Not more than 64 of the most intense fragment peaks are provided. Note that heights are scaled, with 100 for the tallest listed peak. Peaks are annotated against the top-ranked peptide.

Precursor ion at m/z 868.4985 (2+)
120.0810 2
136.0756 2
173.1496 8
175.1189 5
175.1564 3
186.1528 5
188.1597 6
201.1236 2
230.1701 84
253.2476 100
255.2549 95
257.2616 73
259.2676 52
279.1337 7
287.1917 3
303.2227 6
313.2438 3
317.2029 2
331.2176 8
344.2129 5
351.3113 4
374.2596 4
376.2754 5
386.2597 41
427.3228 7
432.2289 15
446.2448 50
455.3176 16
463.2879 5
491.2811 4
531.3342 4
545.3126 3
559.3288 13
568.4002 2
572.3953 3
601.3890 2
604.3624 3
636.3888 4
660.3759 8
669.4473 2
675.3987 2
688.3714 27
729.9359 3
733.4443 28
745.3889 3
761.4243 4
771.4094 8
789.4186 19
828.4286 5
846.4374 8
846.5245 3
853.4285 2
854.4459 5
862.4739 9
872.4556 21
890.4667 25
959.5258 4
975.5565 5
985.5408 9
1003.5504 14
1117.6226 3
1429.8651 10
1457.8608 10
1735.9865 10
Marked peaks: 136.0756 -> immonium Y, 230.1701 -> cleaved tag, 279.1337 -> y2, 303.2227 -> a1, 331.2176 -> b1, 446.2448 -> b2, 531.3342 -> a3, 559.3288 -> b3, 568.4002 -> internal-LPK[TMT6plex], 636.3888 -> y3, 660.3759 -> a4, 669.4473 -> internal-TLPK[TMT6plex], 688.3714 -> b4, 733.4443 -> y4, 761.4243 -> a5, 771.4094 -> b5-H2O, 789.4186 -> b5, 846.5245 -> y5, 862.4739 -> a6, 872.4556 -> b6-H2O, 890.4667 -> b6, 975.5565 -> a7, 985.5408 -> b7-H2O, 1003.5504 -> b7, 1429.8651 -> a9, 1457.8608 -> b9, 1735.9865 -> p
Plausible peptides:
  [TMT6plex]-TDLETTLPK[TMT6plex]PY, probability 99%
Monoisotopic mass: 1734.9809 Da; From protein: Peroxygenase (KIW84_063752, A0A9D4W9R0); Position in protein: 27-37; Neutral mass: 1734.982 Da; Termini: one end was not made by the enzyme; Order taken from the database: P10-Y11

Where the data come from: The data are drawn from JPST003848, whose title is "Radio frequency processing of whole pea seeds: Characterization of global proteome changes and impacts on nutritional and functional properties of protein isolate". The biological material was derived from Lathyrus oleraceus subsp. oleraceus. Recorded for this sample: material: seed protein isolate. Enzymatic digestion was performed using trypsin. Acquired on Q Exactive.